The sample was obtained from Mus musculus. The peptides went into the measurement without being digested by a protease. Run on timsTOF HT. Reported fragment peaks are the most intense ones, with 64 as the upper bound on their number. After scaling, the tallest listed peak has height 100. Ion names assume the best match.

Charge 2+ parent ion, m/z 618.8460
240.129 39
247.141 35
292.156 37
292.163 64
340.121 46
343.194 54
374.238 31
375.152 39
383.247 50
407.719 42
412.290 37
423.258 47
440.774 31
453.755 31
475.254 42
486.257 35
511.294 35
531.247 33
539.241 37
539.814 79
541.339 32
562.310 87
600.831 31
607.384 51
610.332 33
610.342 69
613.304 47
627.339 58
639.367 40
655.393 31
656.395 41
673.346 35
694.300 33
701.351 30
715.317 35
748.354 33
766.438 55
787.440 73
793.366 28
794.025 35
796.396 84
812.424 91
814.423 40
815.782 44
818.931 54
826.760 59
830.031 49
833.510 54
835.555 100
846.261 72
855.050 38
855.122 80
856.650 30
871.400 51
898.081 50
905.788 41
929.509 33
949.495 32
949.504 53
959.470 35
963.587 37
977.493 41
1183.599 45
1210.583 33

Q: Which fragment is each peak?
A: 539.814 y9 2+ | 607.384 y5 | 423.258 y3 | 407.719 b8 2+ | 977.493 b9 | 814.423 b8 | 963.587 y8 | 959.470 b9-H2O | 673.346 a7 | 531.247 b5 | 610.332 precursor-NH3 2+ | 949.495 a9 | 701.351 b7

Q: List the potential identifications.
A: SADEKVAIYKL 99%

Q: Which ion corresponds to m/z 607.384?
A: At m/z 607.384: y5, corresponding to the last 5 residues (AIYKL), charge 1+.

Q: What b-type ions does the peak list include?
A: b5, b7, b8 and b9.